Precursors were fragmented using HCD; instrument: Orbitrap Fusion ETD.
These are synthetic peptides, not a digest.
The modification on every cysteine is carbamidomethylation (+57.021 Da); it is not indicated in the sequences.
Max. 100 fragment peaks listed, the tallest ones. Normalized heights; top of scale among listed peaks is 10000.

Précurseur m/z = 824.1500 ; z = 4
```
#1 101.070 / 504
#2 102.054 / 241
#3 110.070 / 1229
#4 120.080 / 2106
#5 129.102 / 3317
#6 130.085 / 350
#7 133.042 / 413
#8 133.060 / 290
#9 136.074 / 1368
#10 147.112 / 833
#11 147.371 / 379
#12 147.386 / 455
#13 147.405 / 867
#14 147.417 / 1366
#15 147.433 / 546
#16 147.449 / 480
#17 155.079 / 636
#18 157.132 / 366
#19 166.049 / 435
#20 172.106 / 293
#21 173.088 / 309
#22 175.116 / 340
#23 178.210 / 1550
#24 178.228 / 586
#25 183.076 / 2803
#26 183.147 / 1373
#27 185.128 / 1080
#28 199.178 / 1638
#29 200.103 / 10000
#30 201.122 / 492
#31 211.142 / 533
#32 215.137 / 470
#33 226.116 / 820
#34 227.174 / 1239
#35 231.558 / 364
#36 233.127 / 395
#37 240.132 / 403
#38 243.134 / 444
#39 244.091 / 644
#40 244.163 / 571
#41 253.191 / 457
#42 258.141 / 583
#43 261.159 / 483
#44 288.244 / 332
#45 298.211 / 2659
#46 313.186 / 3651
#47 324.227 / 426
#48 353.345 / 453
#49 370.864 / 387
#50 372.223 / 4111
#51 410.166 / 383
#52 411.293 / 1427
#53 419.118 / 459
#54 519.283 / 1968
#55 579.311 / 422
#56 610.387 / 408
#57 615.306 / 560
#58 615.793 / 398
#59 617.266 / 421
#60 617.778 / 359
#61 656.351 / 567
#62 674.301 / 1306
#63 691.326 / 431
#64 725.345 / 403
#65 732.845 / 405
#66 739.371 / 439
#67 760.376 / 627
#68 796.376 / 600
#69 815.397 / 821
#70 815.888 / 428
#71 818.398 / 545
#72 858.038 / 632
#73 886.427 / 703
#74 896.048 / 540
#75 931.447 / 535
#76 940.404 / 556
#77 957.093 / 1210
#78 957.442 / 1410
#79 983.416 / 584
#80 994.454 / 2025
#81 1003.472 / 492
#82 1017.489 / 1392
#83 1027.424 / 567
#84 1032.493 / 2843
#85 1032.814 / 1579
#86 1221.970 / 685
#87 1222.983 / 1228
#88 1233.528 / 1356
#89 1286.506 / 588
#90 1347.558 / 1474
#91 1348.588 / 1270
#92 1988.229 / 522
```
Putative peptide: AQILALLKSESSSSCEELNSEMTEHFPQK
How sure: probable
Close rivals: none in contention
Mods: only the fixed ones | Elemental formula: C139H225N37O51S2 | Error: +3.6 ppm | Explained intensity: 59% | Bond coverage: 13 of 28 | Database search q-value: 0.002 | Precursor neutral mass: 3292.571 Da | Residues whose order the peaks leave open: A1-Q2, L4-L6, L7-K8, S9-S13, S14-L18, S20-E21, T23-E24, P27-Q28
Peak labels:
m/z 101.070: Q immonium
m/z 102.054: E immonium
m/z 110.070: H immonium
m/z 120.080: F immonium
m/z 129.102: y1-H2O
m/z 130.085: y1-NH3
m/z 133.042: C(cam) immonium
m/z 147.112: y1
m/z 157.132: LA-CO internal
m/z 172.106: a2
m/z 183.076: b2-NH3
m/z 185.128: LA internal
m/z 199.178: IL-CO internal
m/z 200.103: b2
m/z 215.137: EL-CO internal
m/z 226.116: PQ internal
m/z 227.174: IL internal
m/z 243.134: EL internal
m/z 258.141: y2-NH3
m/z 298.211: ILA internal
m/z 313.186: b3
m/z 372.223: y3
m/z 411.293: ILAL internal
m/z 419.118: CEE internal
m/z 519.283: y4
m/z 610.387: b6
m/z 617.266: y10²⁺
m/z 617.778: y10²⁺ M+1
m/z 656.351: y5
m/z 674.301: y11²⁺
m/z 886.427: y7
m/z 983.416: y16²⁺
m/z 994.454: y26³⁺
m/z 1017.489: y8
m/z 1221.970: y21²⁺
m/z 1233.528: y10
m/z 1347.558: y11